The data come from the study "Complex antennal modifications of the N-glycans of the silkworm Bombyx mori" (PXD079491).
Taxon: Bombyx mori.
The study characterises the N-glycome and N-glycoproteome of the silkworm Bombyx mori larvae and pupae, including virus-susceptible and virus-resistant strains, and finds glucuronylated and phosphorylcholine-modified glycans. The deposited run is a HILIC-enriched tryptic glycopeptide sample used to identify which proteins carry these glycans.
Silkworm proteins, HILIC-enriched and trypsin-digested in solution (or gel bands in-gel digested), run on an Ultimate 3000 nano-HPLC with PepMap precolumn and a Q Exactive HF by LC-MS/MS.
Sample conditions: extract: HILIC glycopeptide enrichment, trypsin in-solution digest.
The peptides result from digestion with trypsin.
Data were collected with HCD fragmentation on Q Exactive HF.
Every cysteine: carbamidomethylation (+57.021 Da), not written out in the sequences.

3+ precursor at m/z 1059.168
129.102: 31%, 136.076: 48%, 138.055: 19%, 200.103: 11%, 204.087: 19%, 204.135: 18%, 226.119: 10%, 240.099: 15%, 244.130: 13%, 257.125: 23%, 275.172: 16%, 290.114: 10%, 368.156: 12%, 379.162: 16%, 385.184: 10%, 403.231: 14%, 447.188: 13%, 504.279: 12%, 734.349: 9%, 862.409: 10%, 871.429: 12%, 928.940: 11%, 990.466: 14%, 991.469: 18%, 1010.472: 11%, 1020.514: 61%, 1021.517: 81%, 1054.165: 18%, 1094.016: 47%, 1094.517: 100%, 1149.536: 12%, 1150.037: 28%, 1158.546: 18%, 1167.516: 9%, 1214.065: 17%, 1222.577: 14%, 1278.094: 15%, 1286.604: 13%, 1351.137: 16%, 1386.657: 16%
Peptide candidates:
- VGSYAQQQQPAYDAQDNYKPGAQYTGAAGK [90%]
Formula: C138H203N39O48
Monoisotopic mass: 3174.4643 Da
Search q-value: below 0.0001
Observed mass: 3174.482 Da
Stretches of unproven order: V1-S3, Y4-Q7, P10-K19, P20-Y24, G26-A27, G29-K30
Explained peaks:
- a(2), 129.102
- Y immonium, 136.076
- internal-GAA, 200.103
- y(2), 204.135
- b(3)-H2O, 226.119
- b(3), 244.130
- internal-GAQ, 257.125
- y(3), 275.172
- internal-GSYA, 379.162
- internal-QQQ, 385.184
- y(5), 403.231
- internal-PAYD, 447.188
- y(6), 504.279
- b(7), 734.349
- b(8), 862.409
- b(9), 990.466
- y(11), 1020.514